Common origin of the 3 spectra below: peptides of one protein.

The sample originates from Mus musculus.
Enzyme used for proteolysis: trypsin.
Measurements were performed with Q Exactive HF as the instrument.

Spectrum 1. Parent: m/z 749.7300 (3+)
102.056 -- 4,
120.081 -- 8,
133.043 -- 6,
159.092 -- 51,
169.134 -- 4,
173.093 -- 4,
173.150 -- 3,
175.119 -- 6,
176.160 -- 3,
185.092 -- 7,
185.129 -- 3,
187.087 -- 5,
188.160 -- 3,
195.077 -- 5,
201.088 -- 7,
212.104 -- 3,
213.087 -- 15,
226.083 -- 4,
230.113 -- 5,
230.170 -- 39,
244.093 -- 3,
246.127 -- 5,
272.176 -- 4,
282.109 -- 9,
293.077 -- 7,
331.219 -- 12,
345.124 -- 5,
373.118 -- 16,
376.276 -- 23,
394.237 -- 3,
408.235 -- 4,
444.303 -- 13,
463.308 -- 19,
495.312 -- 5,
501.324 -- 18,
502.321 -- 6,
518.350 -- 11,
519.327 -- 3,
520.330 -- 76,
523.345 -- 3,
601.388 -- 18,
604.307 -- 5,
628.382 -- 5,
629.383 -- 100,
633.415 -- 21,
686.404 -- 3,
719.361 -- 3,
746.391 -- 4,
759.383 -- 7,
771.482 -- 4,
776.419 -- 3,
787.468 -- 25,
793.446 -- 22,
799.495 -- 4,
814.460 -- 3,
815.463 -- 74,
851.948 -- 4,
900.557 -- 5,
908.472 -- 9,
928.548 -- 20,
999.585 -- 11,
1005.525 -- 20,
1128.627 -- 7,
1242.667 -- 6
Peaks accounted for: y1 = 376.276; y2 = 463.308; y3 = 520.330; y4 = 633.415; y5 = 793.446; y6 = 908.472; y7 = 1005.525; b1 = 331.219; b2 = 444.303; b3 = 501.324; b4 = 629.383; b5 = 815.463; b6 = 928.548; b7 = 999.585; b8 = 1128.627; b9 = 1242.667; y3-H2O = 502.321; y5-NH3 = 776.419; a4 = 601.388; a5 = 787.468; a6 = 900.557; internal AE-CO = 173.093; internal PD-CO = 185.092; internal IA = 185.129; internal AE = 201.088; internal NP = 212.104; internal PD = 213.087; internal EN-H2O = 226.083; internal EN = 244.093; internal PDC(cam) = 373.118; imm. E = 102.056; imm. C(cam) = 133.043; imm. W = 159.092; cleaved tag = 230.170
Candidates:
1) (tmt)-TLGQWIAENPDC(cam)LGSK(tmt), 90%

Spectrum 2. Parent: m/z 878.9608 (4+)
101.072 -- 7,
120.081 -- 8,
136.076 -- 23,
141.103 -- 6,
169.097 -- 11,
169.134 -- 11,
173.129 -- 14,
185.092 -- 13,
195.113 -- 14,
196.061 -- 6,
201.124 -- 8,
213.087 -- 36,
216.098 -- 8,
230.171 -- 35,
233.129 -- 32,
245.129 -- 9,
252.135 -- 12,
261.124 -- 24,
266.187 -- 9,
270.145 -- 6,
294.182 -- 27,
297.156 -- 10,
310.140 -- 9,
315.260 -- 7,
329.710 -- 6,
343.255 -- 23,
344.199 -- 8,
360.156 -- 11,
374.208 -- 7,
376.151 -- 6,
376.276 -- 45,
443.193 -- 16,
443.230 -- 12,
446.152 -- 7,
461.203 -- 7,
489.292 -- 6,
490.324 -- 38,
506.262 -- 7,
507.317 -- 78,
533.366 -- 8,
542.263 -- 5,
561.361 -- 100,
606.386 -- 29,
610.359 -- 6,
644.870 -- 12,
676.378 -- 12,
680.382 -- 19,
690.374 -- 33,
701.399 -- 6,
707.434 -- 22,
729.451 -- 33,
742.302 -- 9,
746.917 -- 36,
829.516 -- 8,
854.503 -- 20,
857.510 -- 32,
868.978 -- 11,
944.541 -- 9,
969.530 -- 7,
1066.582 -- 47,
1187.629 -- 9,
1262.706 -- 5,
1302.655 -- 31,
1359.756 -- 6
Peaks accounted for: y1 = 376.276; y2 = 507.317; y3 = 606.386; y4 = 707.434; y5 = 854.503; y6 = 969.530; y7 = 1066.582; y9 = 1262.706; y10 = 1359.756; y10++ = 680.382; b1 = 343.255; b2 = 490.324; b3 = 561.361; b5 = 729.451; b6 = 857.510; b7 = 944.541; b9 = 1187.629; b10 = 1302.655; a1 = 315.260; a3 = 533.366; a6 = 829.516; internal AP-CO = 141.103; internal AP = 169.097; internal LS-CO = 173.129; internal DP-CO = 185.092; internal PP = 195.113; internal LS = 201.124; internal DP = 213.087; internal QS = 216.098; internal PY-CO = 233.129; internal PY = 261.124; internal PPV = 294.182; internal PAQ = 297.156; internal DPP = 310.140; internal PDF = 360.156; internal PYL = 374.208; internal DPY = 376.151; internal SQDD = 446.152; internal PDFT = 461.203; internal PPVPD = 506.262; imm. Q = 101.072; imm. F = 120.081; imm. Y = 136.076; cleaved tag = 230.171
Candidates:
1) (tmt)-LFAPAQSQDDPYLSIYDPPVPDFTVMK(tmt), 99%

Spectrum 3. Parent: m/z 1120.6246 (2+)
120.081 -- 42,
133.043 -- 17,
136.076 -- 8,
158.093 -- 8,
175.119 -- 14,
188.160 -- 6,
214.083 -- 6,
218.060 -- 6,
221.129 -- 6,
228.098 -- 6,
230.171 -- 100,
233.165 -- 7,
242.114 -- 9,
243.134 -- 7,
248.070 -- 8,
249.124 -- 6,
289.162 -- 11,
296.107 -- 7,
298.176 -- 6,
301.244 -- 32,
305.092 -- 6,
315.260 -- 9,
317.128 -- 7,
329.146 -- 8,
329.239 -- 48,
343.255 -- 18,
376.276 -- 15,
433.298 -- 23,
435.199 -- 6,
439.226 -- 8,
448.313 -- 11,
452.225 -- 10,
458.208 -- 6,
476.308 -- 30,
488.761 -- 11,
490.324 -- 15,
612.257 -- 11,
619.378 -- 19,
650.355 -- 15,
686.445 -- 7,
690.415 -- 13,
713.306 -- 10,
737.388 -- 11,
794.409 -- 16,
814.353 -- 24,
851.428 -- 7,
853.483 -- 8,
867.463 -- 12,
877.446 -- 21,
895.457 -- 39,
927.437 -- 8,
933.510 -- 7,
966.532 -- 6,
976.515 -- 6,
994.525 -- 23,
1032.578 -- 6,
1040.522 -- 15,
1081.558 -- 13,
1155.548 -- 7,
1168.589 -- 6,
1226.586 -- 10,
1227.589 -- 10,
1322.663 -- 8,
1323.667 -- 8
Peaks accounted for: y1 = 376.276; y2 = 433.298; y3 = 619.378; y4 = 690.415; y5 = 853.483; b1 = 329.239; b2 = 476.308; b4 = 686.445; b6 = 933.510; b7 = 1032.578; a1 = 301.244; a2 = 448.313; internal PLS = 298.176; internal PLSC(cam) = 458.208; imm. F = 120.081; imm. C(cam) = 133.043; imm. Y = 136.076; cleaved tag = 230.171
Candidates:
1) (tmt)-VFPLSC(cam)VVQQYAWGK(tmt), 99%

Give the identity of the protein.
Mannose-6-phosphate isomerase (Mpi, Q924M7).

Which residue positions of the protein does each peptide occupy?
VFPLSCVVQQYAWGK (6-20), TLGQWIAENPDCLGSK (70-85), LFAPAQSQDDPYLSIYDPPVPDFTVMK (323-349).

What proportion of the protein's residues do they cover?
14% coverage, from 58 of 423 residues.